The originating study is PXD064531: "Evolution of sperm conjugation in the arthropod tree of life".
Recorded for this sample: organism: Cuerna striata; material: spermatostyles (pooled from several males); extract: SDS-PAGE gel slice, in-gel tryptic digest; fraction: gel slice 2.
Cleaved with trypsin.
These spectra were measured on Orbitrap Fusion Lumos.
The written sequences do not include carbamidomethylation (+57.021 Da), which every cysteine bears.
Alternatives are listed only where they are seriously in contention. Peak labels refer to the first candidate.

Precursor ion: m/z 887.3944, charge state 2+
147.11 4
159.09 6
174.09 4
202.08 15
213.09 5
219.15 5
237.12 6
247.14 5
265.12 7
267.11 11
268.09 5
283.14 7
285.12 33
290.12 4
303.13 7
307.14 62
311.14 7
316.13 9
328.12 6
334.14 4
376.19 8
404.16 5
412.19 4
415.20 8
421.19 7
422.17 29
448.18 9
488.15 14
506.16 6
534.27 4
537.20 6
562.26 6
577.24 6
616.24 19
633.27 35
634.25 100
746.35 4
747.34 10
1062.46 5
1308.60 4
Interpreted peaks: 307.14 (y(2)), 422.17 (y(3)), 537.20 (y(4)), 634.25 (y(5)), 747.34 (y(6)), 1062.46 (y(8)), 1308.60 (y(10)), 202.08 (b(2)), 303.13 (b(3)), 290.12 (y(2)-NH3), 404.16 (y(3)-H2O), 616.24 (y(5)-H2O), 285.12 (b(3)-H2O), 448.18 (b(4)-H2O), 174.09 (a(2)), 213.09 (internal-PD), 219.15 (internal-FV-CO), 237.12 (internal-TY-CO), 247.14 (internal-FV), 265.12 (internal-TY), 283.14 (internal-YF-CO), 311.14 (internal-YF), 316.13 (internal-EW), 328.12 (internal-PDN[+0.9840]), 376.19 (internal-FVE), 412.19 (internal-TYF), 415.20 (internal-VEW), 488.15 (internal-PDN[+0.9840]C), 562.26 (internal-FVEW), 159.09 (Imm-W)
What it could be:
1. NSTYFVEWIPDN[+0.9840]CK (0.99)
Modifications: deamidation on N12; Formula: C80H112N18O26S; Monoisotopic mass: 1772.7716 Da; Mass error: +1.5 ppm; Intensity explained: 82%; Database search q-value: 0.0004; Source protein: Tubulin beta chain (g.28965, A0A1B6FQ04); Location: 337-350; Neutral mass: 1772.774 Da; Order not shown by the fragments: N1-S2, F5-V6, E7-W8, C13-K14